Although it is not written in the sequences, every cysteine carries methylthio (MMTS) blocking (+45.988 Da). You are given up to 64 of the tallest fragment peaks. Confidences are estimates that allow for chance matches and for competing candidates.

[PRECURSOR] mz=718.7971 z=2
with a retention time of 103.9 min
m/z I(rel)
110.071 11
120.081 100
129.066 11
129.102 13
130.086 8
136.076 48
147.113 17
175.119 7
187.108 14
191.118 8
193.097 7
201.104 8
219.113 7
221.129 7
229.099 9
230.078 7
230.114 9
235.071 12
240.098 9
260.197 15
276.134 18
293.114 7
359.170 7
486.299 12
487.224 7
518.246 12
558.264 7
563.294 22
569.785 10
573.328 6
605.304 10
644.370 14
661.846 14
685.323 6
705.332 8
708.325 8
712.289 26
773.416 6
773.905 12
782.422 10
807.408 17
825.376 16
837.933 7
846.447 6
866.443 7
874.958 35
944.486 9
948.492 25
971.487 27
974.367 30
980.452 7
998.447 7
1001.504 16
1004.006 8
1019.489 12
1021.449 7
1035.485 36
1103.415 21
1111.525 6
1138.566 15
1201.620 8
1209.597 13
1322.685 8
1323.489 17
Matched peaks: 175.119 (y1+); 563.294 (y5+); 712.289 (y6+); 825.376 (y7+); 974.367 (y8+); 1103.415 (y9+); 1323.489 (y11+); 120.081 (immonium F); 136.076 (immonium Y)
Top hit: IGYECLCPSGFR [99%]
Mods: only the fixed ones; Monoisotopic mass: 1435.5757 Da; Intensity explained: 32%; Bonds covered: 7 of 11; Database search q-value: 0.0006; Neutral mass: 1435.580 Da; Stretches of unproven order: G2-Y3, P8-F11

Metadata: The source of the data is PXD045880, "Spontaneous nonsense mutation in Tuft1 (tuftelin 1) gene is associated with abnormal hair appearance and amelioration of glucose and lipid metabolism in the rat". Sample from Rattus norvegicus. Conditions of this sample: strain: BXH6 recombinant inbred; material: liver; genotype: wild type. Proteins were subjected to digestion with trypsin. Spectra were acquired by HCD fragmentation; the instrument was Orbitrap Exploris 480.